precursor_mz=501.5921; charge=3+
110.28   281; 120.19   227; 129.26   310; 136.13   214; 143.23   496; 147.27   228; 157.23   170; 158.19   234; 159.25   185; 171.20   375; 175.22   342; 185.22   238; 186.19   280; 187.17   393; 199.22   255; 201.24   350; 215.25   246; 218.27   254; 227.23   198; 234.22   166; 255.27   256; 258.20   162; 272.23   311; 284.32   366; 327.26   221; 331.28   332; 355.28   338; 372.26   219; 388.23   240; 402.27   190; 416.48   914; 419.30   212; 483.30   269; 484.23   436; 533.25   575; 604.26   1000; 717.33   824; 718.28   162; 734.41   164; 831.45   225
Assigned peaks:
mz,ion
175.22,y1 +R
272.23,y2 +P
419.30,y3 +F
533.25,y4 +N
604.26,y5 +A
717.33,y6 +L
186.19,b2 +NA
372.26,b4 +GE
402.27,y3-NH3
215.25,a3
158.19,a2 or y1-NH3
120.19,immonium F
718.28,y6 isotope
Likeliest peptide: NAGELDSVLANFPR
Match confidence: 0.99
Next best: -
Mods: none
Chemical formula: C65H103N19O22
Monoisotopic mass: 1501.7525 Da
Precursor error: +1.3 ppm
Bonds covered: 8 of 13
Order not fixed by the main ion series: N1-A2, G3-E4, L5-V8

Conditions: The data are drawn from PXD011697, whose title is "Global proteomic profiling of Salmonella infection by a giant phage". The origin of the sample is Salmonella phage SPN3US. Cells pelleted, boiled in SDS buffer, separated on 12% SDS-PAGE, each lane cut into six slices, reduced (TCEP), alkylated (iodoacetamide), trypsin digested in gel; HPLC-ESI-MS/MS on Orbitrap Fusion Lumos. The sample was digested using trypsin. Instrument for these spectra: Orbitrap Fusion Lumos. Fragment tolerance: 0.5 m/z.